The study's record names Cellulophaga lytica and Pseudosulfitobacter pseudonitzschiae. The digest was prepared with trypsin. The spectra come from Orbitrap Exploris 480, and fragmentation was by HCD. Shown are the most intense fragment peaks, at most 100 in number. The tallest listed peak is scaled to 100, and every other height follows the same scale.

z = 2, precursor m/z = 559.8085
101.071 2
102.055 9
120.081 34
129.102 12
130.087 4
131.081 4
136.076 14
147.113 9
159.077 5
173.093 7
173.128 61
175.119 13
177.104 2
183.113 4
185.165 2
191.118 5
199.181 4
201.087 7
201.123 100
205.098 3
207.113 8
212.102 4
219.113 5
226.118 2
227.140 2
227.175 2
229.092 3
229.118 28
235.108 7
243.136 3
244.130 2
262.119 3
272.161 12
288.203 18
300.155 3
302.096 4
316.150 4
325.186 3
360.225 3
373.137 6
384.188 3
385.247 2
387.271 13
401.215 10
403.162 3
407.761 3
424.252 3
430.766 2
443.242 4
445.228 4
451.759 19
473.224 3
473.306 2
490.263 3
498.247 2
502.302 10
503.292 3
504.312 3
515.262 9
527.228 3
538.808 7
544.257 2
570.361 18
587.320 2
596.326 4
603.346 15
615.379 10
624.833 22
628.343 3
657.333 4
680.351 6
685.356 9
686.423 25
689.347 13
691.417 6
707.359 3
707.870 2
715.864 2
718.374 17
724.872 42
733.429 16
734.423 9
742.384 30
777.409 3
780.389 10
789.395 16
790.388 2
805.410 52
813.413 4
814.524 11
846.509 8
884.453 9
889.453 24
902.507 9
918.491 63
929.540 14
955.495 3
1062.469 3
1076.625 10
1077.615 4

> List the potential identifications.
TVISDLSDLR
Confidence: 0.99

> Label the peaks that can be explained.
173.128 is a2 | 175.119 is y1 | 183.113 is b2-H2O | 201.123 is b2 | 288.203 is y2 | 316.150 is internal-ISD | 490.263 is y4 | 603.346 is y5 | 718.374 is y6 | 805.410 is y7 | 918.491 is y8
Looks chimeric with: SALLYPLNVK [z=2] - 147.113 is y1 | 159.077 is b2 | 272.161 is b3 | 360.225 is y3 | 385.247 is b4 | 473.306 is y4 | 570.361 is y5 | 733.429 is y6 | 846.509 is y7